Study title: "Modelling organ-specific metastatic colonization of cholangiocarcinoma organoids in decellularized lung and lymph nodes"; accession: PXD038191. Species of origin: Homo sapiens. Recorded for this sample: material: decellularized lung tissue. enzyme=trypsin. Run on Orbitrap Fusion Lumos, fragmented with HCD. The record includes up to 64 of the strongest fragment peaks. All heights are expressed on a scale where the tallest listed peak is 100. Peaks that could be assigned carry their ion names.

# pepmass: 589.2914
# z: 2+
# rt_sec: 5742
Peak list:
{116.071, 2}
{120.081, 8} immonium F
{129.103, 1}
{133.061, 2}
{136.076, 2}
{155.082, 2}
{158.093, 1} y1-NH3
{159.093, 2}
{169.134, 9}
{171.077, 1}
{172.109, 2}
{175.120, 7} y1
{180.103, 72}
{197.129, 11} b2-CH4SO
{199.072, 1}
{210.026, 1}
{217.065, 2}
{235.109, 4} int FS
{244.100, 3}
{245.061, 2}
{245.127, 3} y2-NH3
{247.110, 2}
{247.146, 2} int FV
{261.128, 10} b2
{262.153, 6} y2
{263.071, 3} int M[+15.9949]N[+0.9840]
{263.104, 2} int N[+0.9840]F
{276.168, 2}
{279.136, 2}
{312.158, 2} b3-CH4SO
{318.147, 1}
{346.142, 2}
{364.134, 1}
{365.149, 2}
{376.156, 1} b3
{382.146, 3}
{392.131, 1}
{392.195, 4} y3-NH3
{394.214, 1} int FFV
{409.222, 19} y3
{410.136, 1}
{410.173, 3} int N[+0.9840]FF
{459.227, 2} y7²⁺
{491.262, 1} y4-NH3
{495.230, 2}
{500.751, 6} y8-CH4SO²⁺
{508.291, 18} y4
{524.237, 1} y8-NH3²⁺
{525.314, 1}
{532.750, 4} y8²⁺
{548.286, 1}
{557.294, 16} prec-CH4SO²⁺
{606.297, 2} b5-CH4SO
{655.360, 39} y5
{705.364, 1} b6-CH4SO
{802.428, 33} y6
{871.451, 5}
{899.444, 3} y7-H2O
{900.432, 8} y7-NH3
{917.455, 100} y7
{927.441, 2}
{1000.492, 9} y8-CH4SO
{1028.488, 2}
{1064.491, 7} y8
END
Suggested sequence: LM[+15.9949]N[+0.9840]FFVFSR - 99%
PTMs: oxidation on M2 and deamidation on N3 | Calculated monoisotopic mass: 1176.5638 Da | Matched intensity: 71% | Backbone bonds with an ion: 8 of 8 | Source protein: Mesoderm-specific transcript homolog protein (MEST, Q5EB52) | Residues: 207-215